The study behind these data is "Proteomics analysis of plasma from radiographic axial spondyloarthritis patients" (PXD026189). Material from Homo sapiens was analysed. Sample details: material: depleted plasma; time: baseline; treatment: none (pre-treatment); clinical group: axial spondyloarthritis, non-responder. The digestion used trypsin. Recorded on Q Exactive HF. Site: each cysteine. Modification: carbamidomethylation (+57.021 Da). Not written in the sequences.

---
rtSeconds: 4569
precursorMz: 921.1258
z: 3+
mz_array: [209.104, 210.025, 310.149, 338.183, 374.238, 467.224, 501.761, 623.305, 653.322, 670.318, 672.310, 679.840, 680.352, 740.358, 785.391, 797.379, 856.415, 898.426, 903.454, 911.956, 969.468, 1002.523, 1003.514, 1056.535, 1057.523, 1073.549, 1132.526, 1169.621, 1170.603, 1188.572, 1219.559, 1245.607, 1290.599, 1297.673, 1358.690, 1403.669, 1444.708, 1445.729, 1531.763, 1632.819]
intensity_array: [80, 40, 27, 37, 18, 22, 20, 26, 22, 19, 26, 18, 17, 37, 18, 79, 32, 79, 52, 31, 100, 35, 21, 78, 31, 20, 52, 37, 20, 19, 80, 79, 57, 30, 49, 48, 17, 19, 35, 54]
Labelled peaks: y2 +YR 338.183, y3 +E 467.224, y5 +SV 653.322, y6 +S 740.358, y7 +G 797.379, y8 +T 898.426, y9 +A 969.468, y10 +Y 1132.526, y11 +S 1219.559, y12 +A 1290.599, y13 +L 1403.669, b9 903.454, b10 +V 1002.523, b10++ 501.761, b11 +A 1073.549, b12 +D 1188.572, b13 +G 1245.607, b13++ 623.305, b14 +I 1358.690, b14++ 679.840, b11-NH3 1056.535
Match: HPPVVMNGAVADGILASYATGSSVEYR 99%
Modified residues: none
Mass error: +0.5 ppm
Explained intensity: 64%
Bonds covered: 16 of 26
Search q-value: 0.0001
Protein match: Coagulation factor XIII B chain (F13B, P05160)
Protein positions: 398-424
Species: Homo sapiens
Measured neutral mass: 2760.356 Da
Order taken from the database: H1-A9, S23-V24, Y26-R27